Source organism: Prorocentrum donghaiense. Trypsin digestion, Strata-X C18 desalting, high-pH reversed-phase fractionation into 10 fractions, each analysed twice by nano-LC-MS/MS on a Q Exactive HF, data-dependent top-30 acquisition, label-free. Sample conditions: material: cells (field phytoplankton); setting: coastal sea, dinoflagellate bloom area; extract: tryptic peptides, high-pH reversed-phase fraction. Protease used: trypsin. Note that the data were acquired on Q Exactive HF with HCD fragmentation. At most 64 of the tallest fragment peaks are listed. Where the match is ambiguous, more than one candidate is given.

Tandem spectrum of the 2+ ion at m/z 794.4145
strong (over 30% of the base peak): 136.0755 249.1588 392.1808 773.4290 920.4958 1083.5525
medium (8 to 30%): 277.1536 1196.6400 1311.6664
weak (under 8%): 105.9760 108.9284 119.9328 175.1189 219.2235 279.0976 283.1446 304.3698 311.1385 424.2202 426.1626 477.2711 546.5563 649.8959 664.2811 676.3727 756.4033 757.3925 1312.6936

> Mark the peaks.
[(175.1189, "y1 +R"), (676.3727, "y5"), (773.4290, "y6 +P"), (920.4958, "y7 +F"), (1083.5525, "y8 +Y"), (1196.6400, "y9 +I"), (1311.6664, "y10 +D"), (277.1536, "b2 +IY"), (392.1808, "b3 +D"), (756.4033, "y6-NH3"), (249.1588, "a2"), (279.0976, "internal-YD"), (283.1446, "internal-YF-CO"), (311.1385, "internal-YF"), (424.2202, "internal-IYF"), (136.0755, "Imm-Y")]

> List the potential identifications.
IYDIYFPPQYLR 0.99

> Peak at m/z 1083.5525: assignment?
m/z 1083.5525 is y8: the last 8 residues (YFPPQYLR), charge 1+.

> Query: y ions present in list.
y1, y5, y6, y7, y8, y9 and y10.

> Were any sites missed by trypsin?
It has none.

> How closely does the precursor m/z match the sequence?
Error +0.7 ppm vs. calculated m/z 794.4139.